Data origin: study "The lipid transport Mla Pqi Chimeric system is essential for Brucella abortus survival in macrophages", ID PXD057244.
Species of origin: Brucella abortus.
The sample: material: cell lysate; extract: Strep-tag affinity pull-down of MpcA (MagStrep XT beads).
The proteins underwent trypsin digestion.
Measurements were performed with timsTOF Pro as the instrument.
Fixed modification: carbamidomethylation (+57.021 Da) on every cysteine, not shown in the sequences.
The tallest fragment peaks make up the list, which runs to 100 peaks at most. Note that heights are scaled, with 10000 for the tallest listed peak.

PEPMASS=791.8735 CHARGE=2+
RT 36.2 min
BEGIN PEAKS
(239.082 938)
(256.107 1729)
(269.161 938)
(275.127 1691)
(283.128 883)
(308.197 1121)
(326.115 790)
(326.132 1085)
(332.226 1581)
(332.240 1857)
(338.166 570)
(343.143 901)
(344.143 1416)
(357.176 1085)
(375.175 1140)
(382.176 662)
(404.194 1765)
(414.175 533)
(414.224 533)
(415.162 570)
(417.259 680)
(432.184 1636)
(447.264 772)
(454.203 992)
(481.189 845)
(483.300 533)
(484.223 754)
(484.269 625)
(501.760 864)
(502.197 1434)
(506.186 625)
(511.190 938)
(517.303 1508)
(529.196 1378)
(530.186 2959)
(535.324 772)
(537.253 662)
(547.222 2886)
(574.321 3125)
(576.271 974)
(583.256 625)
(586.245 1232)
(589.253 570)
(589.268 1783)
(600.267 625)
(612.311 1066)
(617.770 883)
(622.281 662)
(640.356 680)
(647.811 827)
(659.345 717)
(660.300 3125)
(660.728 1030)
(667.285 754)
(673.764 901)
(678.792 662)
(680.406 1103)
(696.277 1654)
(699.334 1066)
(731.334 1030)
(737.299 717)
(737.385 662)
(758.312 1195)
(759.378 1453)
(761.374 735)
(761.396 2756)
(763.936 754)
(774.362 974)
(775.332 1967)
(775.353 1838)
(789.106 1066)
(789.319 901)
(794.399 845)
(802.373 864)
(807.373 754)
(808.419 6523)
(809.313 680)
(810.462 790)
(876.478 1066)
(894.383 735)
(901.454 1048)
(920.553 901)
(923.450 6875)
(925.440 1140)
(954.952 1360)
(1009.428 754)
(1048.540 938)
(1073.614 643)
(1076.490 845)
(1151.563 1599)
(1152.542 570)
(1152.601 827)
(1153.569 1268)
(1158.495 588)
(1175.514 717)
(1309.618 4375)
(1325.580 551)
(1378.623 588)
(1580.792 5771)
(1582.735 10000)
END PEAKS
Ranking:
- WSSADIDAYGADIAK - 99%
Molecular formula: C70H103N17O25 | Monoisotopic mass: 1581.7311 Da | Precursor error: +0.8 ppm | Intensity explained: 37% | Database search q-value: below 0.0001 | Observed mass: 1581.732 Da | Residues whose order the peaks leave open: W1-S2, S3-A4, A11-K15
Fragment matches:
b2-H2O+: 256.11
b3-H2O+: 343.14
int GADI: 357.18
a4+: 404.19
b4-H2O+: 414.18
b4+: 432.18
y5+: 517.30
b5+: 547.22
y6+: 574.32
b6+: 660.30
y7+: 737.39
b7+: 775.33
y8+: 808.42
y9+: 923.45
b9+: 1009.43
y11+: 1151.56
y13+: 1309.62
p+: 1582.74